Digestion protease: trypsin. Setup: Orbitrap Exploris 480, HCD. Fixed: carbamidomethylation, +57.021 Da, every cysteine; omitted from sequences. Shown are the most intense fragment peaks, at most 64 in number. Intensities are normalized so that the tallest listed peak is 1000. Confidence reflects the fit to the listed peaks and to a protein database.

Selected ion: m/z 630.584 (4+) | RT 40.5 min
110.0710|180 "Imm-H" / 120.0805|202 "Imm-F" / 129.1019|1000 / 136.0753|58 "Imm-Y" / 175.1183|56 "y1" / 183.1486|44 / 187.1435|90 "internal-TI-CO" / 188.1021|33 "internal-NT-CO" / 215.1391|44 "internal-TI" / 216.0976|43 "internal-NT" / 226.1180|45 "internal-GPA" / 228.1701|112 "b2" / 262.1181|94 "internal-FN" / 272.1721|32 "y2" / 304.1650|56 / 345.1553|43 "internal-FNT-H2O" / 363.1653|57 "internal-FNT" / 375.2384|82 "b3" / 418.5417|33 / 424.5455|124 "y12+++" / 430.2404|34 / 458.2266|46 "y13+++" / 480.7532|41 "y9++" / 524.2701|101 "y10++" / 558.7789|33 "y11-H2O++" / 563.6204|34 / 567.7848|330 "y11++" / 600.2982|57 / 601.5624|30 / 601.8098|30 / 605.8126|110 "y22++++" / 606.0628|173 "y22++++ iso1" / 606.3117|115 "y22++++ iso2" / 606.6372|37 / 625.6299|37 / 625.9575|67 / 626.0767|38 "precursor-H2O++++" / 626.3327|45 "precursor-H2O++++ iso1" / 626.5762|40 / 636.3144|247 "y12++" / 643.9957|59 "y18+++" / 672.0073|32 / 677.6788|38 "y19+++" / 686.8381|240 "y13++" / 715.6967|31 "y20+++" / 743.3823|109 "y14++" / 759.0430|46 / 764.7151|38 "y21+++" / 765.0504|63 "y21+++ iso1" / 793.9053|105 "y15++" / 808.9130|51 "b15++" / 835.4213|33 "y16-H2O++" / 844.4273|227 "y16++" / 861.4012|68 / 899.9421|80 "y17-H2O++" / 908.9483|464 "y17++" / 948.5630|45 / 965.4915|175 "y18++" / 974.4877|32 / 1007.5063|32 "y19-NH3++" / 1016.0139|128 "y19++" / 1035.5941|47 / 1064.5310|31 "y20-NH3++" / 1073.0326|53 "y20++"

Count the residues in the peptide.
23 amino acid residues.

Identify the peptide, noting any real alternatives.
VKFNTIETTLTHSSGPASYGRPR
Probability correct: 90%
Close rivals: none